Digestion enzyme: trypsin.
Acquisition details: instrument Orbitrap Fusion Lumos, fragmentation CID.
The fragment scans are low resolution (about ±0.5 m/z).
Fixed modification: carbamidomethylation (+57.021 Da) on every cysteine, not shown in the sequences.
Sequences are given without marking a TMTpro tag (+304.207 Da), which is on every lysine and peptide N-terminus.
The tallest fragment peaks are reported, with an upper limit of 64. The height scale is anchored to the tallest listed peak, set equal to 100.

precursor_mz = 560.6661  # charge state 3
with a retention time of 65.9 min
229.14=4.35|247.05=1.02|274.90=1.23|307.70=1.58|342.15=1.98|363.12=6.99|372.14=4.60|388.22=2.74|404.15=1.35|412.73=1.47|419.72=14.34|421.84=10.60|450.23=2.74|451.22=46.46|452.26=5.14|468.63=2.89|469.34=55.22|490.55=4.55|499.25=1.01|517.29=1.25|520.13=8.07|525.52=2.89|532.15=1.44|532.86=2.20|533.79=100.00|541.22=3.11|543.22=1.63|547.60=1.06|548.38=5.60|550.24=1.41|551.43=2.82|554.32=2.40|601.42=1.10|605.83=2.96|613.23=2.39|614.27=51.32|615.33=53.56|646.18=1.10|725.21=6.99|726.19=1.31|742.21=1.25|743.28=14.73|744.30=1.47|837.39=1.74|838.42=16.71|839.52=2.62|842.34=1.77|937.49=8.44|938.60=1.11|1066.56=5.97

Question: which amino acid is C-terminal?
Lysine, K.

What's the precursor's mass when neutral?
1678.976 Da; that is (m/z − 1.00728) times 3.

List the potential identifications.
  VTGYIVEYK 99%

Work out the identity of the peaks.
b7(2+): 533.79
b6(2+): 469.34
b8(2+): 615.33
y2: 614.27
y1: 451.22
b5: 838.42
y3: 743.28
b5(2+): 419.72
y4(2+): 421.84
b6: 937.49
b4(2+): 363.12
b7: 1066.56
y1 13C: 452.26
y3(2+): 372.14
b5 13C: 839.52
y3 13C: 744.30
b6 13C: 938.60

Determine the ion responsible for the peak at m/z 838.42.
Peak at m/z 838.42, assigned b5: the first 5 residues (VTGYI), charge 1+.

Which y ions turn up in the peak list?
y1, y2, y3 and y4.

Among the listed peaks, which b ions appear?
b4, b5, b6, b7 and b8.

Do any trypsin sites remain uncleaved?
No, none.